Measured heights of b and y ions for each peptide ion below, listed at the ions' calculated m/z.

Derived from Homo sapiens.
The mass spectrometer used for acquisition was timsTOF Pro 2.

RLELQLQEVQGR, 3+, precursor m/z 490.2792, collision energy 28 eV
    [360.199] 210 "y3+"
    [399.235] 399 "b3+"
    [459.267] 331 "y4+"
    [512.319] 248 "b4+"
    [588.310] 666 "y5+"
    [640.378] 999 "b5+"
    [716.369] 769 "y6+"
    [753.462] 340 "b6+"
    [829.453] 252 "y7+"
    [881.520] 169 "b7+"
    [957.511] 142 "y8+"
    [1010.563] 164 "b8+"

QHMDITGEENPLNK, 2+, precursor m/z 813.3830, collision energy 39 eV
    [397.165] 858 "b3+"
    [625.276] 271 "b5+"
    [843.421] 858 "y7+"
    [900.442] 369 "y8+"
    [1001.490] 890 "y9+"
    [1114.574] 739 "y10+"
    [1229.601] 999 "y11+"
    [1360.641] 402 "y12+"

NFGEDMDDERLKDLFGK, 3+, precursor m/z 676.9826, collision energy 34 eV
    [262.119] 131 "b2+"
    [319.140] 121 "b3+"
    [351.203] 178 "y3+"
    [448.183] 247 "b4+"
    [464.287] 222 "y4+"
    [488.801] 224 "y8++"
    [553.322] 135 "y9++"
    [563.210] 98 "b5+"
    [579.314] 212 "y5+"
    [610.835] 178 "y10++"
    [668.349] 119 "y11++"
    [707.409] 94 "y6+"
    [733.869] 284 "y12++"
    [783.330] 163 "b13++"
    [791.383] 310 "y13++"
    [820.493] 72 "y7+"
    [839.872] 127 "b14++"
    [855.904] 221 "y14++"
    [884.415] 999 "y15++"
    [924.304] 14 "b8+"
    [957.949] 153 "y16++"
    [1105.636] 84 "y9+"
    [1220.663] 76 "y10+"
    [1335.690] 52 "y11+"

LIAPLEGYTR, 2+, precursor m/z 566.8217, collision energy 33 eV
    [298.213] 232 "b3+"
    [439.230] 239 "y3+"
    [496.251] 316 "y4+"
    [625.294] 580 "y5+"
    [738.378] 416 "y6+"
    [835.431] 999 "y7+"
    [906.468] 905 "y8+"
    [1019.552] 171 "y9+"

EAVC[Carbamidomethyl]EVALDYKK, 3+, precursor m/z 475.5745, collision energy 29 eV
    [275.208] 326 "y2+"
    [438.271] 247 "y3+"
    [460.186] 222 "b4+"
    [553.298] 999 "y4+"
    [563.284] 297 "y9++"
    [589.229] 286 "b5+"
    [666.382] 494 "y5+"
    [688.297] 695 "b6+"
    [737.419] 158 "y6+"
    [836.488] 501 "y7+"
    [965.530] 319 "y8+"

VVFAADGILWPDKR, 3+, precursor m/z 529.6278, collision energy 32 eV
    [303.214] 678 "y2+"
    [418.241] 802 "y3+"
    [492.785] 882 "y8++"
    [515.294] 795 "y4+"
    [550.298] 561 "y9++"
    [585.817] 438 "y10++"
    [621.336] 707 "y11++"
    [701.373] 379 "y5+"
    [814.457] 999 "y6+"
    [927.541] 357 "y7+"
    [984.562] 233 "y8+"
    [1099.589] 394 "y9+"
    [1170.627] 343 "y10+"
    [1241.664] 656 "y11+"

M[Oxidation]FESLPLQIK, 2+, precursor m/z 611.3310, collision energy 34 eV
    [424.154] 511 "b3+"
    [501.340] 749 "y4+"
    [511.186] 820 "b4+"
    [598.392] 809 "y5+"
    [624.270] 701 "b5+"
    [711.476] 642 "y6+"
    [798.508] 999 "y7+"
    [834.407] 654 "b7+"
    [927.551] 939 "y8+"

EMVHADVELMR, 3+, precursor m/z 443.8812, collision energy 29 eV
    [306.159] 409 "y2+"
    [419.243] 999 "y3+"
    [485.742] 157 "y8++"
    [497.218] 116 "b4+"
    [535.277] 158 "y9++"
    [548.286] 648 "y4+"
    [568.255] 123 "b5+"
    [647.354] 189 "y5+"
    [683.282] 106 "b6+"
    [762.381] 169 "y6+"
    [782.350] 179 "b7+"
    [833.419] 383 "y7+"
    [911.393] 90 "b8+"
    [970.477] 158 "y8+"

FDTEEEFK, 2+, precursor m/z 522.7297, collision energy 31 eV
    [294.181] 637 "y2+"
    [552.266] 749 "y4+"
    [681.309] 344 "y5+"
    [751.278] 448 "b6+"
    [782.357] 344 "y6+"
    [897.384] 999 "y7+"

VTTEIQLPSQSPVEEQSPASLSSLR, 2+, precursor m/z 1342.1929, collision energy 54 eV
    [288.203] 503 "y2+"
    [375.235] 751 "y3+"
    [431.214] 482 "b4+"
    [462.267] 376 "y4+"
    [544.298] 559 "b5+"
    [575.351] 361 "y5+"
    [662.383] 397 "y6+"
    [672.356] 652 "b6+"
    [785.440] 907 "b7+"
    [830.473] 999 "y8+"
    [882.493] 609 "b8+"
    [917.505] 559 "y9+"
    [969.525] 602 "b9+"
    [1045.564] 475 "y10+"
    [1097.584] 482 "b10+"
    [1174.606] 411 "y11+"
    [1184.616] 269 "b11+"
    [1303.649] 553 "y12+"
    [1586.802] 361 "y15+"

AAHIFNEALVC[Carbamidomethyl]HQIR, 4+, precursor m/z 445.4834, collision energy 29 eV
    [280.140] 229 "b3+"
    [288.203] 180 "y2+"
    [357.179] 221 "y5++"
    [393.224] 293 "b4+"
    [416.262] 180 "y3+"
    [463.255] 293 "y7++"
    [498.774] 298 "y8++"
    [540.293] 140 "b5+"
    [553.320] 559 "y4+"
    [563.295] 157 "y9++"
    [654.336] 416 "b6+"
    [713.351] 999 "y5+"
    [746.362] 116 "b13++"
    [783.378] 143 "b7+"
    [812.420] 273 "y6+"
    [854.416] 130 "b8+"
    [925.504] 251 "y7+"

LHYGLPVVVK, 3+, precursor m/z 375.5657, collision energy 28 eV
    [251.150] 957 "b2+"
    [271.189] 563 "y5++"
    [345.250] 844 "y3+"
    [414.214] 478 "b3+"
    [444.318] 345 "y4+"
    [471.235] 999 "b4+"
    [541.371] 528 "y5+"
    [584.319] 570 "b5+"

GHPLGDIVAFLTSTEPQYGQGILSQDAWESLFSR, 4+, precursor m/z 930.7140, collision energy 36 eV
    [409.219] 388 "y3+"
    [430.735] 921 "b9++"
    [609.336] 577 "y5+"
    [611.335] 525 "b12++"
    [738.378] 999 "y6+"
    [769.896] 689 "b15++"
    [789.425] 241 "b8+"
    [860.462] 362 "b9+"
    [924.457] 637 "y7+"
    [1007.531] 827 "b10+"
    [1091.532] 620 "y19++"
    [1110.521] 689 "y9+"
    [1120.615] 86 "b11+"
    [1198.118] 947 "b23++"
    [1238.580] 362 "y10+"
    [1551.780] 362 "y13+"

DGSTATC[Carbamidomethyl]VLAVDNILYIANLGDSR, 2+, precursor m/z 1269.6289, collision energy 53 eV
    [361.135] 193 "b4+"
    [377.178] 50 "y3+"
    [434.199] 618 "y4+"
    [533.220] 260 "b6+"
    [547.283] 684 "y5+"
    [661.326] 530 "y6+"
    [693.251] 292 "b7+"
    [732.363] 999 "y7+"
    [792.319] 210 "b8+"
    [845.448] 403 "y8+"
    [905.403] 574 "b9+"
    [976.440] 298 "b10+"
    [1008.511] 99 "y9+"
    [1075.509] 397 "b11+"
    [1121.595] 475 "y10+"
    [1190.536] 199 "b12+"
    [1234.679] 320 "y11+"
    [1463.749] 364 "y13+"